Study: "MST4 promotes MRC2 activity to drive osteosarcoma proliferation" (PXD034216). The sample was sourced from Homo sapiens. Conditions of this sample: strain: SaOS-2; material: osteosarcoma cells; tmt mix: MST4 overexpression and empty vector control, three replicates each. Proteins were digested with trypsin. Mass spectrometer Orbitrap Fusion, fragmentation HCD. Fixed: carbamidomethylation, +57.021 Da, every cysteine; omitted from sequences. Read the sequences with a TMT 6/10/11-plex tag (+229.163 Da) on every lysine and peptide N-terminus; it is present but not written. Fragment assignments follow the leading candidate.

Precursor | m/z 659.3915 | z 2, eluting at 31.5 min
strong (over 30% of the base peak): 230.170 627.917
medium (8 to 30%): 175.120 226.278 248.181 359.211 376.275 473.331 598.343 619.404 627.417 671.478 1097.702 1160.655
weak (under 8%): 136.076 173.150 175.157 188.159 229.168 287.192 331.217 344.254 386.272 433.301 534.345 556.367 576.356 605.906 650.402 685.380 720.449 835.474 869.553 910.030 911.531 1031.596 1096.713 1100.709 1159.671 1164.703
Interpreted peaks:
  230.17 tag ion
  287.19 b1
  376.28 y1
  433.30 y2
  534.35 y3
  598.34 b4
  685.38 b5
  720.45 y5
  835.47 y6
  1031.60 y8
Top candidate: GPVDSVTGK 0.90
Modified residues: only the fixed ones | Precursor mass error: -1.6 ppm | Intensity explained: 29% | Protein: Plexin-B1 (PLXNB1, O43157) | Taxon: Homo sapiens | Measured neutral mass: 1316.768 Da